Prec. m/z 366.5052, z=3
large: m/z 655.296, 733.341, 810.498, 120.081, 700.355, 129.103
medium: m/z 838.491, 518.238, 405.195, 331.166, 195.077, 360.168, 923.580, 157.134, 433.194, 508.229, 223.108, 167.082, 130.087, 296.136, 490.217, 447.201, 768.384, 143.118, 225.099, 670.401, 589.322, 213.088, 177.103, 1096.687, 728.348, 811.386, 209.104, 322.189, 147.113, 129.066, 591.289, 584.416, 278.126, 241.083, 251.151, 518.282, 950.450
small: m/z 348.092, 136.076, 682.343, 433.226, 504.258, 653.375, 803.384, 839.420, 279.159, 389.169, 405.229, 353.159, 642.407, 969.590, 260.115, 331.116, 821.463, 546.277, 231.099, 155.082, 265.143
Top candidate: EEALHASHGF [0.99]
Formula: C48H68N14O16
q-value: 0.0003
Species: Homo sapiens
Residues whose order the peaks leave open: G9-F10
What each peak is: y6 = 655.30, F immonium = 120.08, y5 = 518.24, y3 = 360.17, int. HASH = 433.19, y2 = 223.11, int. HAS = 296.14, y4 = 447.20, y7 = 768.38, int. ALH = 322.19, int. HAS-H2O = 278.13, b2-H2O = 241.08, y9-H2O = 950.45, y8 = 839.42, int. ASHG = 353.16, a2 = 231.10

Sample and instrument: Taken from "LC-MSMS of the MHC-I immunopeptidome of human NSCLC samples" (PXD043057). The sample was taken from Homo sapiens. Experimental condition: material: lung tumor tissue; clinical group: non-small cell lung carcinoma; extract: MHC class I immunoprecipitation (W6/32), eluted peptides. Enzyme field: none; sample not digested. The instrument used was orbitrap.